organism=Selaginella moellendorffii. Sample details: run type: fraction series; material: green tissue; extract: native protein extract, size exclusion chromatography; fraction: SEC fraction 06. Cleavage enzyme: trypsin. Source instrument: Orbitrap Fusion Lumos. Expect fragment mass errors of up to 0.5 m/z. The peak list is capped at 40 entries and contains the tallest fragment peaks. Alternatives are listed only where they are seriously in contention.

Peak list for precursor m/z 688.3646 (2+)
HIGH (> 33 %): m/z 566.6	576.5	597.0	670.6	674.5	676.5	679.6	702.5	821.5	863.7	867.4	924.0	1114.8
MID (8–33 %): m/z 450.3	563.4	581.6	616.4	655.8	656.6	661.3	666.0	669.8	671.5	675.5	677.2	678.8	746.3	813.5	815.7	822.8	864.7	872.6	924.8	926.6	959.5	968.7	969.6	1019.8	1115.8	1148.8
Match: KVEFGLPDLDSR
Est. probability: 0.99
Modified residues: none
Formula: C61H98N16O20
Monoisotopic mass: 1374.7143 Da
Mass error: +0.2 ppm
Share of listed intensity explained: 28%
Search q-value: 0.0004
Fragment annotation: 656.6 b6-18, 674.5 b6, 675.5 b6 isotope, 679.6 p-18^2+, 702.5 y6, 815.7 y7, 872.6 y8, 1019.8 y9, 1114.8 b10, 1115.8 b10 isotope, 1148.8 y10